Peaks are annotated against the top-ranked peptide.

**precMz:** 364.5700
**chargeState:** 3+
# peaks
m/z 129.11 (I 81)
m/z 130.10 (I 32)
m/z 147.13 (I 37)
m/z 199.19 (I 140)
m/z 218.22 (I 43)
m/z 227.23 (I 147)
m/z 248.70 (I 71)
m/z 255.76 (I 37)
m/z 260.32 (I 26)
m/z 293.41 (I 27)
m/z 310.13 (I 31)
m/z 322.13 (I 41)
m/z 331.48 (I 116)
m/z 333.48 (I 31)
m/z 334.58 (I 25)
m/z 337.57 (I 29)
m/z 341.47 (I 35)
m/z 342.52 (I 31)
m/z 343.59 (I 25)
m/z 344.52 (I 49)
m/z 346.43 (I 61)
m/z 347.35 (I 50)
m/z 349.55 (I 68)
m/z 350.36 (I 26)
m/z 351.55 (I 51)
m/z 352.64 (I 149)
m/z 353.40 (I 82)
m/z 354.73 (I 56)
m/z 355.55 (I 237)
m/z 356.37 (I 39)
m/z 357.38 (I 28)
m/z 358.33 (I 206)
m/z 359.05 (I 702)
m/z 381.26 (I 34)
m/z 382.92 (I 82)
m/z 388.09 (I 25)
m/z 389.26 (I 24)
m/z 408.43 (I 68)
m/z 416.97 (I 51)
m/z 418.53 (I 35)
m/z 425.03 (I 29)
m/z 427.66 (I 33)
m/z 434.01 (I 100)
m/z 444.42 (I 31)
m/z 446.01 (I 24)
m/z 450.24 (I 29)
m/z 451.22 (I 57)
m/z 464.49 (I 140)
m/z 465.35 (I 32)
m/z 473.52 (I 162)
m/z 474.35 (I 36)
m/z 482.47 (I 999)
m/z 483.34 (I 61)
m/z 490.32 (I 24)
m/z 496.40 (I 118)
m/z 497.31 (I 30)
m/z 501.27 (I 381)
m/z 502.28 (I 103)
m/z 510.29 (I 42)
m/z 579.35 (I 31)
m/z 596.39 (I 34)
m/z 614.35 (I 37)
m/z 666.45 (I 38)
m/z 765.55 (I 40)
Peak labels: 147.13 is y1 +K, 260.32 is y2 +L, 496.40 is y4 +HV, 666.45 is y6 +GI, 765.55 is y7 +V, 434.01 is y8++ +T, 482.47 is y9++ +P, 596.39 is b6, 129.11 is y1-H2O, 358.33 is b7-H2O++, 464.49 is b9-H2O++, 473.52 is b9++ or y9-H2O++, 497.31 is y4 iso1
Likeliest peptide: KPTVGIHVLK (99%)
PTMs: none | Precursor mass error: +1.7 ppm | Share of listed intensity explained: 35% | Cleavages seen: 7 of 9 | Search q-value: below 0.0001

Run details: This one is from Magallana gigas. Sample details: material: gill mitochondria; extract: phosphoprotein-enriched mitochondrial proteins. Proteins were subjected to digestion with trypsin. MS2 resolution: low (0.5 m/z tolerance).